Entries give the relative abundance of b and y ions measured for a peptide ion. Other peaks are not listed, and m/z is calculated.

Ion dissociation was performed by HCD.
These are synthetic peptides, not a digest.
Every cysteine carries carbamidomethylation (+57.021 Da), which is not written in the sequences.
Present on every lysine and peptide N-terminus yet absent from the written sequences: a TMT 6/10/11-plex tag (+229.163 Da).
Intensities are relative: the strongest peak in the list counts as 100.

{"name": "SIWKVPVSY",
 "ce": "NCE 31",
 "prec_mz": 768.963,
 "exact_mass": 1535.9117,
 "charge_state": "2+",
 "peaks": [[269.1132, 4, "y2"], [317.2022, 11, "b1"], [430.2863, 13, "b2"], [465.2344, 15, "y4"], [487.3154, 33, "b4^2+"], [536.8496, 100, "b5^2+"], [564.3028, 3, "y5"], [585.3760, 7, "b6^2+"], [616.3656, 6, "b3"], [634.9102, 63, "b7^2+"], [678.4262, 33, "b8^2+"], [921.5607, 5, "y6"], [973.6235, 10, "b4"], [1072.6919, 14, "b5"], [1107.6400, 6, "y7"], [1220.7241, 3, "y8"]]}

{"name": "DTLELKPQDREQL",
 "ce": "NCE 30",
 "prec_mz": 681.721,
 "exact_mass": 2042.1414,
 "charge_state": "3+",
 "peaks": [[132.1019, 4, "y1"], [345.1971, 99, "b1"], [443.2249, 2, "y7^2+"], [446.2448, 6, "b2"], [545.3042, 37, "y4"], [559.3289, 7, "b3"], [579.8604, 100, "b6^2+"], [621.8538, 8, "y8^2+"], [628.3867, 9, "b7^2+"], [678.3959, 38, "y9^2+"], [688.3715, 18, "b4"], [692.4160, 8, "b8^2+"], [742.9172, 4, "y10^2+"], [749.9295, 40, "b9^2+"], [799.4592, 6, "y11^2+"], [801.4556, 5, "b5"], [827.9800, 3, "b10^2+"], [849.9830, 60, "y12^2+"], [885.4424, 23, "y7"]]}

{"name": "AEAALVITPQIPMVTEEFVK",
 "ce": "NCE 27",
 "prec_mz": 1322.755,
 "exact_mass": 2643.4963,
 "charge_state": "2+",
 "peaks": [[376.2757, 16, "y1"], [430.2499, 5, "b2"], [475.3441, 4, "y2"], [501.2870, 5, "b3"], [572.3242, 18, "b4"], [622.4125, 4, "y3"], [685.4082, 33, "b5"], [751.4551, 3, "y4"], [784.4766, 73, "b6"], [897.5607, 70, "b7"], [981.5454, 4, "y6"], [998.6083, 100, "b8"], [1223.7197, 6, "b10"], [1308.7070, 32, "y9"], [1336.8037, 15, "b11"], [1421.7911, 5, "y10"], [1646.9025, 33, "y12"], [1747.9502, 12, "y13"], [1861.0342, 8, "y14"]]}